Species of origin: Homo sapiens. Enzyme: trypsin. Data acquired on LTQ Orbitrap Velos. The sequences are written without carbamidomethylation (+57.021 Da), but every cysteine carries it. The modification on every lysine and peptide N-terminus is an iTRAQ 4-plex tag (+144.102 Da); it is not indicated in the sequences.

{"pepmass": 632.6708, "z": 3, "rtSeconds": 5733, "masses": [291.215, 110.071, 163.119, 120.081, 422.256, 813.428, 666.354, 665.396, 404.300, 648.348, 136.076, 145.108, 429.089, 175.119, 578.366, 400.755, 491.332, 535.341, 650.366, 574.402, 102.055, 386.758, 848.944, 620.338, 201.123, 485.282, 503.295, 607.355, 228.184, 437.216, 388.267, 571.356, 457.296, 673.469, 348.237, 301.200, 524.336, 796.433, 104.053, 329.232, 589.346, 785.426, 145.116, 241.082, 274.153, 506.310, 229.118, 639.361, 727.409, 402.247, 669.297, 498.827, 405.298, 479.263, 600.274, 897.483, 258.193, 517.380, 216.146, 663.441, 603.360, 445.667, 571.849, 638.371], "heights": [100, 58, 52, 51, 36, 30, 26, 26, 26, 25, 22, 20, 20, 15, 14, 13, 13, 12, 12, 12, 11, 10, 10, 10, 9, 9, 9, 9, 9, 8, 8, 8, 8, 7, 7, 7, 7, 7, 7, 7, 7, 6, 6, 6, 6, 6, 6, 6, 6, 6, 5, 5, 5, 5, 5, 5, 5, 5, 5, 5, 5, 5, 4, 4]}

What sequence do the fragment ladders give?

For the precursor at m/z 632.6708 in charge state 3+, the neutral mass is 1894.991 Da.

y-ion series, C-terminus onward, starting at 19.018 (water plus a proton):
y1 291.215: +272.197 = K(+144.10)
y2 404.300: +113.085 = L/I
y3 491.332: +87.032 = S
y4 578.366: +87.034 = S
y5 665.396: +87.030 = S
y6 796.433: +131.037 = M
y7 897.483: +101.050 = T
Final y -> MH+: 998.51 = a gap, left open

b-ion series, N-terminus onward, starting at 1.007 (a proton):
b1 216.146: +215.139 = A with the terminal +144.10
b2 329.232: +113.086 = L/I
b4 503.295: +174.063 = tentatively S + S
b5 666.354: +163.059 = Y
b6 813.428: +147.074 = F

Given the precursor mass, the b ion at 813.428 and the y ion at 897.483 break bonds that are 186.09 apart: a gap that fits W, or S + V (order open)

Together the steps give AL[174.063]YF[186.09]TMSSSLK, with each open stretch written as its mass. L stands for leucine or isoleucine, which have the same mass.

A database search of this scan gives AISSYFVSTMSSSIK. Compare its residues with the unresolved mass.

- SS: calculated 174.064, observed 174.063
- VS: calculated 186.100, observed 186.09
The whole peptide comes to 1894.995 Da, against 1894.991 measured.

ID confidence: very strong, 99%
Ion assignments: 291.215 -> y(1), 404.300 -> y(2), 491.332 -> y(3), 578.366 -> y(4), 665.396 -> y(5), 796.433 -> y(6), 897.483 -> y(7), 216.146 -> b(1), 329.232 -> b(2), 503.295 -> b(4), 666.354 -> b(5), 813.428 -> b(6), 485.282 -> b(4)-H2O, 648.348 -> b(5)-H2O, 388.267 -> a(3), 201.123 -> int(IS), 104.053 -> M immonium, 120.081 -> F immonium, 136.076 -> Y immonium, 145.108 -> whole tag